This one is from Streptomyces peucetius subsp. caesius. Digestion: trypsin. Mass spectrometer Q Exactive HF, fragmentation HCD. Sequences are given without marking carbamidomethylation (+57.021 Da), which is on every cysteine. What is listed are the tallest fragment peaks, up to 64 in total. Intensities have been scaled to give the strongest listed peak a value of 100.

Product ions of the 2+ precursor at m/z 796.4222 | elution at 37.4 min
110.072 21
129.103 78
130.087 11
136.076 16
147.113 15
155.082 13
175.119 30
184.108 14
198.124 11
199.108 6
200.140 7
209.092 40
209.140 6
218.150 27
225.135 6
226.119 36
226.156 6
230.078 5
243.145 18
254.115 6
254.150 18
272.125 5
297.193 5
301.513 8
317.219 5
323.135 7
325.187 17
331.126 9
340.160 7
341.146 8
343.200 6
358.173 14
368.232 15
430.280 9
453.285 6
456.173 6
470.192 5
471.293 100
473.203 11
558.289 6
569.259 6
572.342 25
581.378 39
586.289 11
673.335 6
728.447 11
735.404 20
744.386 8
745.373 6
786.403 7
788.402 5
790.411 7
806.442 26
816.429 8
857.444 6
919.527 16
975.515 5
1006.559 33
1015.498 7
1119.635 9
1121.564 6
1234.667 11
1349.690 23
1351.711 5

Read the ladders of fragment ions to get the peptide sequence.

Neutral mass 1590.830 Da (precursor m/z 796.4222, 2+).

With water plus a proton (19.018) as the starting point, the y ladder from the C-terminus reads:
y1 147.113: +128.095 = K
y2 218.150: +71.037 = A
y3 317.219: +99.069 = V
y5 471.293: +154.074 = maybe G + P; order not shown
y6 572.342: +101.049 = T
y7 735.404: +163.062 = Y
y8 806.442: +71.038 = A
y9 919.527: +113.085 = L/I
y10 1006.559: +87.032 = S
y11 1119.635: +113.076 = L/I
y12 1234.667: +115.032 = D
y13 1349.690: +115.023 = D
Delta (MH+ - last y): 242.15 = maybe K + N; order not shown

b series | from N-terminus | start H+ (1.007):
b2 243.145: +242.138 = maybe E + L/I, or K + N; order not shown
b3 358.173: +115.028 = D
b4 473.203: +115.030 = D
b5 586.289: +113.086 = L/I
b7 786.403: +200.114 = maybe L/I + S, or T + V; order not shown
b8 857.444: +71.041 = A

Putting the steps together: [gap 242.138]DDLSLAYT[gap 154.074]VAK. This is not a full sequence. Any L could be I.

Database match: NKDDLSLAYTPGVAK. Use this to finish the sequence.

NK accounts for the 242.138 gap (calc. 242.138).
PG accounts for the 154.074 gap (calc. 154.074).
Calculated mass 1590.825 Da; observed 1590.830 Da.

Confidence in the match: very strong, 99%
Peak assignments: 129.103: y1-H2O+, 130.087: y1-NH3+, 136.076: imm. Y, 147.113: y1+, 155.082: int. PG, 199.108: int. TP, 200.140: y2-H2O+, 218.150: y2+, 225.135: b2-H2O+, 226.119: b2-NH3+, 243.145: b2+, 254.150: int. PGV, 317.219: y3+, 325.187: int. PGVA, 340.160: b3-H2O+, 341.146: b3-NH3+, 358.173: b3+, 456.173: b4-NH3+, 471.293: y5+, 473.203: b4+, 558.289: a5+, 569.259: b5-NH3+, 572.342: y6+, 586.289: b5+, 735.404: y7+, 786.403: b7+, 806.442: y8+, 857.444: b8+, 919.527: y9+, 1006.559: y10+, 1119.635: y11+, 1234.667: y12+, 1349.690: y13+